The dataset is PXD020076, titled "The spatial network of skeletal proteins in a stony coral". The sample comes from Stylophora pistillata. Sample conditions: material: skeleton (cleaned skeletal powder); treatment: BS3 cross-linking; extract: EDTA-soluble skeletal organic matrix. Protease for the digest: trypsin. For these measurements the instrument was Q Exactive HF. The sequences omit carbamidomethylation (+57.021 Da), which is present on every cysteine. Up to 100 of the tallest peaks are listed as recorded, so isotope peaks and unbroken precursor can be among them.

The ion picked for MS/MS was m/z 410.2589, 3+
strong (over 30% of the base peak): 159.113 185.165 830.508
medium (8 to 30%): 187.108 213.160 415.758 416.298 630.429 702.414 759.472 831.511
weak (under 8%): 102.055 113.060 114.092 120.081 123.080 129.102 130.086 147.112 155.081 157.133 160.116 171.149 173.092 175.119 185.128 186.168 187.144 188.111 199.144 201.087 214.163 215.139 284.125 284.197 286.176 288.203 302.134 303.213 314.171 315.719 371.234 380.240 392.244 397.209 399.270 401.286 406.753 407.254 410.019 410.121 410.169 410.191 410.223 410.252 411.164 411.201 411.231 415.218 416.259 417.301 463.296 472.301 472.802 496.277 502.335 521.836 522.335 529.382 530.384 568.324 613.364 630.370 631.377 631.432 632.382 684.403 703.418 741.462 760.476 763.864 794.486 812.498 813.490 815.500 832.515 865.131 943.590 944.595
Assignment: SVVIAETIIRK
ID confidence: very strong
PTMs: none
Chemical formula: C55H101N15O16
Precursor mass error: -0.2 ppm
Matched intensity: 89%
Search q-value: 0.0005
Observed mass: 1227.755 Da
Stretches of unproven order: S1-V2
Labelled peaks: Imm-E at 102.055; y1-18 at 129.102; y1-17 at 130.086; y1 at 147.112; internal-IA-28 at 157.133; a2 at 159.113; a2 isotope at 160.116; internal-VV-28 at 171.149; internal-AE-28 at 173.092; internal-IA at 185.128; internal-VI-28 at 185.165; internal-VI-28 isotope at 186.168; b2 at 187.108; internal-TI-28 at 187.144; b2 isotope at 188.111; internal-VV at 199.144; internal-AE at 201.087; internal-VI at 213.160; internal-VI isotope at 214.163; internal-TI at 215.139; internal-AET-18 at 284.125; internal-VIA at 284.197; b3 at 286.176; internal-AET at 302.134; y2 at 303.213; internal-IAE at 314.171; y5^2 at 315.719; y6-18^2 at 371.234; y6^2 at 380.240; y3-17 at 399.270; y7-18^2 at 406.753; y7-18^2 isotope at 407.254; internal-IAET at 415.218; y7^2 at 415.758; y7^2 isotope at 416.259; y3 at 416.298; y3 isotope at 417.301; y8-18^2 at 463.296; y8^2 at 472.301; y8^2 isotope at 472.802; y9^2 at 521.836; y9^2 isotope at 522.335; y4 at 529.382; y4 isotope at 530.384; y5 at 630.429; y5 isotope at 631.432; y6-18 at 741.462; y6 at 759.472; y6 isotope at 760.476; y7-18 at 812.498; y7-17 at 813.490; y7 at 830.508; y7 isotope at 831.511; y7 2nd isotope at 832.515; y8 at 943.590; y8 isotope at 944.595